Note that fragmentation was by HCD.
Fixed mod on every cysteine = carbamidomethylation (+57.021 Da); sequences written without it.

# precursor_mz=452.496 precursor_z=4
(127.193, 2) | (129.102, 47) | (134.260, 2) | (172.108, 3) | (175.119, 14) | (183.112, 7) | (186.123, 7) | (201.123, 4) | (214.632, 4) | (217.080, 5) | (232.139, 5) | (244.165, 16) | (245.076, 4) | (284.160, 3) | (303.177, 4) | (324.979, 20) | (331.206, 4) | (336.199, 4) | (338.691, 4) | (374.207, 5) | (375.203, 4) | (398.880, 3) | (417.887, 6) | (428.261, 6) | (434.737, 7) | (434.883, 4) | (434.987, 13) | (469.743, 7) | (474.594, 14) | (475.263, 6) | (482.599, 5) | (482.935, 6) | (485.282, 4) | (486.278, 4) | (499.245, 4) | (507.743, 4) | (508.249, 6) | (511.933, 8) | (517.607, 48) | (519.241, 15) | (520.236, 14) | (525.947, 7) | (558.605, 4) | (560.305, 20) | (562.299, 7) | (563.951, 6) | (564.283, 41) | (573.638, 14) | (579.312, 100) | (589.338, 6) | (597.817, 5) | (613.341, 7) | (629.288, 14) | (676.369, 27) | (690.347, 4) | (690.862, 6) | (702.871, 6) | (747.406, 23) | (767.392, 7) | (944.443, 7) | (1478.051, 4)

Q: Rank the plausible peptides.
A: AGKEGLRGPRGDQGPVGR
Confidence: 99%

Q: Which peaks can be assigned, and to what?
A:
y1: 175.119
y4^2: 214.632
y2: 232.139
y3: 331.206
b12^3: 398.880
y12^3: 417.887
y4: 428.261
y17^4: 434.737
y17^4 M+1: 434.987
y14^3: 474.594
y5: 485.282
y15^3: 517.607
b16^3: 525.947
y16^3: 560.305
y17^3: 579.312
b12^2: 597.817
y6: 613.341
b14^2: 690.347
y14-17^2: 702.871
y15-17^2: 767.392